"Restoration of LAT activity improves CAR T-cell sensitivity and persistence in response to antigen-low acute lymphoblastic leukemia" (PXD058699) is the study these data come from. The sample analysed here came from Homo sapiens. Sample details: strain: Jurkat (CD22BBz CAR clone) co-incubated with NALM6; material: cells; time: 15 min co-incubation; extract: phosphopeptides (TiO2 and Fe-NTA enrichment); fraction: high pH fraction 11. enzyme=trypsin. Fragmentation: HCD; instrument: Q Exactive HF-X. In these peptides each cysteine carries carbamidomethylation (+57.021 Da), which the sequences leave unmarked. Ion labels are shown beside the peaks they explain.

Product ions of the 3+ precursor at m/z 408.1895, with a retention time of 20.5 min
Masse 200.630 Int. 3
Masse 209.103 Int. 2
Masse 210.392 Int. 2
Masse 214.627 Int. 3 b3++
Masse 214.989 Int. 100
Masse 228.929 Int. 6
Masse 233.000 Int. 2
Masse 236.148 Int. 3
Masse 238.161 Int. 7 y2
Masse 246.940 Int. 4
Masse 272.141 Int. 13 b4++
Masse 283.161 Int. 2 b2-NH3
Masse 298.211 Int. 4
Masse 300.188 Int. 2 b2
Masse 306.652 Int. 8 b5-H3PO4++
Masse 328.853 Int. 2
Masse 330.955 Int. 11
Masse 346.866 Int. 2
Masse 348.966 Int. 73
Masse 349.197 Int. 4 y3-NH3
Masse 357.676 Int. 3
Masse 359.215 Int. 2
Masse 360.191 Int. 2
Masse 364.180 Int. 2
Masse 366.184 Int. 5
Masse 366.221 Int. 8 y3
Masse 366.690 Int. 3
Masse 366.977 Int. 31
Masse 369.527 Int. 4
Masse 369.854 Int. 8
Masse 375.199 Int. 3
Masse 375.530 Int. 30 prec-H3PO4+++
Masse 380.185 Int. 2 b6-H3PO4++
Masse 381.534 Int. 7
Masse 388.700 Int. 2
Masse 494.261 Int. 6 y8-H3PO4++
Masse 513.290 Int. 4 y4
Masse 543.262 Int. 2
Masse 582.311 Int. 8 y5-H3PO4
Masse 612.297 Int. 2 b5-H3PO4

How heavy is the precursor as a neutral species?
1221.547 Da, found by subtracting 1.00728 from the m/z and multiplying the difference by 3.

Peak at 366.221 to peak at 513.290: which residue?
The distance between the peaks is 147.069, which fits the residue mass of phenylalanine (F), 147.068.

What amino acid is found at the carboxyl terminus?
Arginine, i.e. R.

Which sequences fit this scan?
HR[Label:13C(6)]QDS[Phospho]FQGR[Label:13C(6)]
Match confidence: 0.99
Other possibilities: none in contention

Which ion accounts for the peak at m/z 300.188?
m/z 300.188 corresponds to b2, i.e. the first 2 residues (HR), charge 1+.